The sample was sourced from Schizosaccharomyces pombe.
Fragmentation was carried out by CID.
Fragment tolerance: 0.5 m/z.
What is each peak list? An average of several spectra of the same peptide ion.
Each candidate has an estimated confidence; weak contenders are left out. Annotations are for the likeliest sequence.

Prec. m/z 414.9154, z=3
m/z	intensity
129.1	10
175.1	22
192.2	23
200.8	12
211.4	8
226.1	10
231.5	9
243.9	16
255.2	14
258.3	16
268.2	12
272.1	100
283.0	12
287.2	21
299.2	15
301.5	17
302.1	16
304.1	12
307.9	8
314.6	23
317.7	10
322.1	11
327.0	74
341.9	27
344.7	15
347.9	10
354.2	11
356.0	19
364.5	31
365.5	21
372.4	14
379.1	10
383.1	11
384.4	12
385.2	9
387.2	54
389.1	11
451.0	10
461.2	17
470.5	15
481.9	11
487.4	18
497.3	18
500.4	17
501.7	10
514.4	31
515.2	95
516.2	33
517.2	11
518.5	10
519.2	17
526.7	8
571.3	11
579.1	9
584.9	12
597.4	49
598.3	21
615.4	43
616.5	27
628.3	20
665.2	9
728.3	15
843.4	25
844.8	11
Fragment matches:
mz,ion
175.1,y1
272.1,y2
515.2,y4
628.3,y5
314.6,y5²⁺
470.5,y8²⁺
304.1,b2
514.4,b4
615.4,b5
728.3,b6
843.4,b7
516.2,y4+i
Matches: {"FRPLTLDKPR": "very high, 99%"}
Elemental formula: C57H95N17O14
Calculated monoisotopic mass: 1241.7244 Da
Intensity explained: 34%
From protein: Translation initiation factor eIF2B subunit epsilon (tif225, P56287)
Location: 31-40
Organism: Schizosaccharomyces pombe
Order taken from the database: F1-R2, P3-L4